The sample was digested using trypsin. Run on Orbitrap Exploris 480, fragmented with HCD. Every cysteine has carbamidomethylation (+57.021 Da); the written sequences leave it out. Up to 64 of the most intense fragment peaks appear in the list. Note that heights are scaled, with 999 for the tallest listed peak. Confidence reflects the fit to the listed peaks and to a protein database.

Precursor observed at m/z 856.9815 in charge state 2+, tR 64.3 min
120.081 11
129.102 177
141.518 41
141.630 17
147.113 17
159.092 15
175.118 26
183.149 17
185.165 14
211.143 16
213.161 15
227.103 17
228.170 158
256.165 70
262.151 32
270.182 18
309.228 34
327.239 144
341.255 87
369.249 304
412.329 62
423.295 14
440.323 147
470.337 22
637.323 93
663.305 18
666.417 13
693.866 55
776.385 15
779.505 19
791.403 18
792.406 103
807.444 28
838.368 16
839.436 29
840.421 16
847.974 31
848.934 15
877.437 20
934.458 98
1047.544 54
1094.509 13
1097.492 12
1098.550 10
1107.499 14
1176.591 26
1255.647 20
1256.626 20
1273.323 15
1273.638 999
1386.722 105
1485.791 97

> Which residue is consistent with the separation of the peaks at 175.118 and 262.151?
The distance between the peaks is 87.033, which fits the residue mass of serine (S), 87.032.

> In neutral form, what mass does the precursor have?
1711.948 Da, the result of (m/z minus 1.00728) times 2.

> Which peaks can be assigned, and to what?
y1 175.118, internal-VI-28 185.165, b2-17 211.143, internal-VI 213.161, internal-PE 227.103, b2 228.170, y2 262.151, b3-18 309.228, b3 327.239, internal-KVI 341.255, a4 412.329, b4-17 423.295, b4 440.323, y12^2 637.323, y6 663.305, b6 666.417, y13^2 693.866, y7 776.385, b7 779.505, y15^2 807.444, precursor-18^2 847.974, y8 877.437, y9 934.458, y10 1047.544, y11 1176.591, y12 1273.638, y13 1386.722, y14 1485.791

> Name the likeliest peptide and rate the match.
1) VKVIPELGTLNSAESR	0.99

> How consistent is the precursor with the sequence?
Calc. m/z 856.9807, error +0.9 ppm.

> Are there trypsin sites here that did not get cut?
Missed after K2; count 1.

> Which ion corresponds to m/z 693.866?
m/z: 693.866 | Ion: y13^2 | Description: the last 13 residues (IPELGTLNSAESR), charge 2+

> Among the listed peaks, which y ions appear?
y1, y2, y6, y7, y8, y9, y10, y11, y12, y13, y14 and y15.